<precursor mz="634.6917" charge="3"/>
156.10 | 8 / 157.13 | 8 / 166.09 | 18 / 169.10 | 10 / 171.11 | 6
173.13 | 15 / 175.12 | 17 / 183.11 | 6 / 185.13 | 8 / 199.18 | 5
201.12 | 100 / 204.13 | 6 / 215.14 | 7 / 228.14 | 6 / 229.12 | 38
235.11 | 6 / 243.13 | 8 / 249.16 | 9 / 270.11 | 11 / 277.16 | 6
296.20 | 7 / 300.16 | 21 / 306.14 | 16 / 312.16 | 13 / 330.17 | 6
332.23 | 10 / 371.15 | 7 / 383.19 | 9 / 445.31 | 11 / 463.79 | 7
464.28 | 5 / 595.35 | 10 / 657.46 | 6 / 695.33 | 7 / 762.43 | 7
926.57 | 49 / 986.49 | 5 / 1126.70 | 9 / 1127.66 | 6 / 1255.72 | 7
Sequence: DIAAYIESLPGDLVLKK[Carbamidomethyl], low; or DIAAYIESLPGDLVLK[Carbamidomethyl]K, very low
Localization is not certain.
Assignments (best match): 201.12: a2; 926.57: y8; 229.12: b2; 300.16: b3; 306.14: AAY internal; 312.16: IES-H2O internal; 445.31: y3; 270.11: PGD internal; 595.35: PGDLVL internal; 332.23: y2; 383.19: LPGD internal; 1126.70: y10; 249.16: YI-CO internal; 157.13: IA-CO internal; 185.13: IA internal; 243.13: IE internal; 1255.72: y11; 463.79: y8^2; 215.14: IE-CO internal; 277.16: YI internal; 235.11: AY internal; 330.17: IES internal; 204.13: y1; 657.46: y5

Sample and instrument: The sample analysed here came from Cupriavidus metallidurans CH34. The enzyme used for digestion was trypsin. Spectra from Orbitrap Exploris 480, fragmentation method HCD.